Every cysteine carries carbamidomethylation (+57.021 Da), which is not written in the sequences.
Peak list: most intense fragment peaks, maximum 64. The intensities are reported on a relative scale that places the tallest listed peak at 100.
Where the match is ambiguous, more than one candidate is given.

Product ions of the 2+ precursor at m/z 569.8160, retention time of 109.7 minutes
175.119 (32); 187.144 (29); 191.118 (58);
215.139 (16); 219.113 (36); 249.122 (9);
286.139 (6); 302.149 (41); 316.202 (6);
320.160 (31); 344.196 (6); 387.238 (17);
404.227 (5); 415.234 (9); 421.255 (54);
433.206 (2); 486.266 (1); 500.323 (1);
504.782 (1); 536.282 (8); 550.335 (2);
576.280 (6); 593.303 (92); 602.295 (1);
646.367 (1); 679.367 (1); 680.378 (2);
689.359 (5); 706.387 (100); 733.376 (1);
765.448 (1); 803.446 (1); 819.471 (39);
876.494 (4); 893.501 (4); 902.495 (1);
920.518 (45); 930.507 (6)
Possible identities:
* AFTLLGDFVR [almost certain]
PTMs: none | Chemical formula: C54H83N13O14 | Calculated mass: 1137.6182 Da | Explained intensity: 91% | Backbone bonds with an ion: 7 of 9 | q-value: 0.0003 | From protein: von Willebrand factor (vwf, A0ABM3CDC4) | Organism: Salmo salar | Neutral mass: 1137.617 Da
Marked peaks:
y1	175.12
internal TL-CO	187.14
a2	191.12
internal TL	215.14
b2	219.11
internal FT	249.12
internal LGD	286.14
b3-H2O	302.15
b3	320.16
y3-NH3	404.23
b4-H2O	415.23
y3	421.26
internal LGDF	433.21
y4	536.28
y5-NH3	576.28
y5	593.30
y6-NH3	689.36
y6	706.39
y7	819.47
y8	920.52

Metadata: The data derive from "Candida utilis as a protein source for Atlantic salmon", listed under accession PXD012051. The sample material stems from Salmo salar. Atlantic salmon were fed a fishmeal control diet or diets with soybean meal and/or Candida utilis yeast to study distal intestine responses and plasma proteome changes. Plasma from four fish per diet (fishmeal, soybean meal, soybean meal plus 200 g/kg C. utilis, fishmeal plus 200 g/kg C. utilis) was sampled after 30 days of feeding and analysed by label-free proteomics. Digested with trypsin. The mass spectrometer was Q Exactive.